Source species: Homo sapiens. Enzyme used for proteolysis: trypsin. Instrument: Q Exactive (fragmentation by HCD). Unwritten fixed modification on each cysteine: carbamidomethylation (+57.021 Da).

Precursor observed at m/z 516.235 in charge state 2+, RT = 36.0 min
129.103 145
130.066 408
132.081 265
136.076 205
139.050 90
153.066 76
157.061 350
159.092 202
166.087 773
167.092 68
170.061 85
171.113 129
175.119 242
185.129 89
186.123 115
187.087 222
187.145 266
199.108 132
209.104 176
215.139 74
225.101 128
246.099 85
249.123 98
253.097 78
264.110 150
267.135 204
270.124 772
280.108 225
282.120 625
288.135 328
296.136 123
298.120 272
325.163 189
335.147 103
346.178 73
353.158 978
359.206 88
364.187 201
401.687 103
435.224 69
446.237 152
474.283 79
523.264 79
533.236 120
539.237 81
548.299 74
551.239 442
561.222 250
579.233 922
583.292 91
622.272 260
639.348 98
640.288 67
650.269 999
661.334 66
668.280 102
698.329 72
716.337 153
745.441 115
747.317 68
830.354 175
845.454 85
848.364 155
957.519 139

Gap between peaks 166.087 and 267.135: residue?
The match is threonine (T): gap 101.048, residue mass 101.048.

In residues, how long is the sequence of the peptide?
The peptide has 9 residues.

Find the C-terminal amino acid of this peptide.
F = phenylalanine.

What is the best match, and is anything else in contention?
EWGSHAPTF (confident)

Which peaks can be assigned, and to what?
ion	m/z
immonium W	159.092
y1	166.087
y1 M+1	167.092
y2-H2O	249.123
int(GSH-H2O)	264.110
y2	267.135
int(GSH)	282.120
a2	288.135
int(SHA)	296.136
b2-H2O	298.120
y3-H2O	346.178
int(GSHA)	353.158
y3	364.187
y4	435.224
b5-H2O	579.233
a6	640.288
b6-H2O	650.269
b6	668.280
y7-H2O	698.329
y7	716.337
b7-H2O	747.317
b8-H2O	848.364

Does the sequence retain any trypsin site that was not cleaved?
None present.